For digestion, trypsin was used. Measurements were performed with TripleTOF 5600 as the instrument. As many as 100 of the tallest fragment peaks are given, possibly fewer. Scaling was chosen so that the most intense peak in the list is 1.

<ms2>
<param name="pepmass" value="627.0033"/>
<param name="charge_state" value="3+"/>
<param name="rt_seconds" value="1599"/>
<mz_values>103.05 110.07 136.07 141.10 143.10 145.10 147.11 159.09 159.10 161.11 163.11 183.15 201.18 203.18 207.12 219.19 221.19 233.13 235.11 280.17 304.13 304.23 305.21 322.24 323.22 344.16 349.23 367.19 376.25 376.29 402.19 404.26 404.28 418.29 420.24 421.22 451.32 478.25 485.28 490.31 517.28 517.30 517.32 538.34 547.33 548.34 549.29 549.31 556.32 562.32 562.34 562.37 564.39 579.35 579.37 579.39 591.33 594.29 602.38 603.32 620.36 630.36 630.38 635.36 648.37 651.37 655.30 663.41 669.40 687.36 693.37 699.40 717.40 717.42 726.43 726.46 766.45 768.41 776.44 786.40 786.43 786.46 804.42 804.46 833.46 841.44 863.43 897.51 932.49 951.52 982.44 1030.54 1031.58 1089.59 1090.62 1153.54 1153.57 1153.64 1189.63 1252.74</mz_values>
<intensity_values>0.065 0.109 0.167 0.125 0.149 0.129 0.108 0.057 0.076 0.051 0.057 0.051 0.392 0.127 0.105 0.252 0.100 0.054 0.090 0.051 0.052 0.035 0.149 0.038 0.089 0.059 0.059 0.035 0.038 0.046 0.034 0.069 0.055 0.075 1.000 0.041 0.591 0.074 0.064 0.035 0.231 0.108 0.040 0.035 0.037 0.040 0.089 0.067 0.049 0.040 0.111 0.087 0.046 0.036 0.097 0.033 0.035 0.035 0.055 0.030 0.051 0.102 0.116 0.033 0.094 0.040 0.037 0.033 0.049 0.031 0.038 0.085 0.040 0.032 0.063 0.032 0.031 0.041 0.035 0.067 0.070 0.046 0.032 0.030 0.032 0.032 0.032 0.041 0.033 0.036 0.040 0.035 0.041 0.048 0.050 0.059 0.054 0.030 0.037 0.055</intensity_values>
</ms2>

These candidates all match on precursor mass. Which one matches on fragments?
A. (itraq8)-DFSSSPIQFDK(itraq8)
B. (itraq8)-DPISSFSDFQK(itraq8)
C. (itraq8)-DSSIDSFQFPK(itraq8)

Best fit: B
Matched b and y ions by option: 2 for A, 9 for B and 2 for C.

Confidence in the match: 99%
Labelled peaks: {"y1": 451.32, "y2": 579.37, "y3": 726.43, "b1": 420.24, "b2": 517.30, "b3": 630.38, "b4": 717.42, "b6": 951.52, "b8": 1153.57, "y2-17": 562.34, "b4-18": 699.40, "b5-18": 786.43, "a3": 602.38}